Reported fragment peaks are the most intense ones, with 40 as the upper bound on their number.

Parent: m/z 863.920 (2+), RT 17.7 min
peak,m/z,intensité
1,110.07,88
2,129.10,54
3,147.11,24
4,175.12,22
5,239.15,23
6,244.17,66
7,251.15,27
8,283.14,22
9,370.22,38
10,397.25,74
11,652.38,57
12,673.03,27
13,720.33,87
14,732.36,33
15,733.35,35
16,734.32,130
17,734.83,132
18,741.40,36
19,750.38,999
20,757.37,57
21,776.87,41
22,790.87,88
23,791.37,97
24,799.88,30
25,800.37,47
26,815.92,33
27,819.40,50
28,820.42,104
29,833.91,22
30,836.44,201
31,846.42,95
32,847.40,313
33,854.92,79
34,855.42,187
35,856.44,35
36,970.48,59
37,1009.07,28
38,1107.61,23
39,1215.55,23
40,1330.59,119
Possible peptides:
* VRNPGLSMDC[Propionamide]ADHLK, low
Peak identities:
mz,ion
855.42,precursor-NH3++
734.83,b13++ iso1
734.32,b13++
1330.59,b12
791.37,b14++ iso1
790.87,b14++
110.07,immonium H
854.92,precursor-H2O++
397.25,y3
970.48,b9
757.37,y6
129.10,y1-H2O
370.22,b3
147.11,y1
1215.55,b11
239.15,b2-NH3

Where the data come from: Species sampled: Akkermansia muciniphila ATCC BAA-835. Sample conditions: strain: MucT (ATCC BAA-835); material: cells; medium: basal medium; treatment: vehicle control; time: 21 h. The digest was prepared with trypsin. MS2 spectra: HCD, acquired on Orbitrap Exploris 480.